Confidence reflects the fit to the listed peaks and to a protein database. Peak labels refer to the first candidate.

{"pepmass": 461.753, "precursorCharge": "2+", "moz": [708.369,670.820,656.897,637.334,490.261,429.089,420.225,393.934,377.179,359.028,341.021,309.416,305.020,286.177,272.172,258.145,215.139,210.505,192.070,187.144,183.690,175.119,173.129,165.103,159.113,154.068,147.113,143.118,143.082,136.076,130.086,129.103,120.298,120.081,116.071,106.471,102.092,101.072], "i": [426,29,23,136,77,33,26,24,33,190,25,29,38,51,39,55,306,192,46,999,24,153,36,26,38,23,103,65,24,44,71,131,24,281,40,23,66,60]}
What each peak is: y1 = 175.119 | y3 = 377.179 | y4 = 490.261 | y5 = 637.334 | y6 = 708.369 | b2 = 215.139 | b3 = 286.177 | a2 = 187.144 | Imm-F = 120.081
Ranking: {"TLAFISDR": "99%"}
Modified residues: none | Matched intensity: 61% | Backbone bonds with an ion: 5 of 7 | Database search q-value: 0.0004 | Protein: Uncharacterized peptidase YuxL (yuxL, P39839) | Location: 77-84 | Taxon: Bacillus subtilis | Observed mass: 921.491 Da

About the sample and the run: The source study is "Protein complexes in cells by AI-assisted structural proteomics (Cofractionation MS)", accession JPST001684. The specimen is from Bacillus subtilis subsp. subtilis str. 168. Recorded for this sample: strain: 168. The enzyme used for digestion was trypsin. The data come from Q Exactive.